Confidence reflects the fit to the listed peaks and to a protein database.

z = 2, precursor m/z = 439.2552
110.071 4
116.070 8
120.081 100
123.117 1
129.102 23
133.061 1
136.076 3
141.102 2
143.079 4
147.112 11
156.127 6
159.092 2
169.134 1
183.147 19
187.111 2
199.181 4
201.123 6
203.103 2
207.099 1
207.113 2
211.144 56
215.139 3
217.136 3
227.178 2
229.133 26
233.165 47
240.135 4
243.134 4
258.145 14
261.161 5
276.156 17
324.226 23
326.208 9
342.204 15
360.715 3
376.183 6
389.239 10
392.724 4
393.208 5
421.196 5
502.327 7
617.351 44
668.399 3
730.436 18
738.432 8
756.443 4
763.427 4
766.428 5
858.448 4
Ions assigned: 147.112 is y1 +K; 276.156 is y2 +E; 389.239 is y3 +I; 502.327 is y4 +L; 617.351 is y5 +D; 730.436 is y6 +I; 261.161 is b2 +FI; 376.183 is b3 +D; 129.102 is y1-H2O; 258.145 is y2-H2O; 233.165 is a2; 199.181 is internal-LI-CO; 215.139 is internal-IE-CO; 227.178 is internal-LI; 243.134 is internal-IE; 342.204 is internal-IDL; 120.081 is F immonium
Assignment: FIDLIEK
Assignment confidence: confident
Next best: none found
PTMs: none; Elemental formula: C42H68N8O12; Backbone bonds with an ion: 6 of 6; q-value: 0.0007; Order not fixed by the main ion series: none

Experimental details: The protein sample was treated with trypsin for digestion.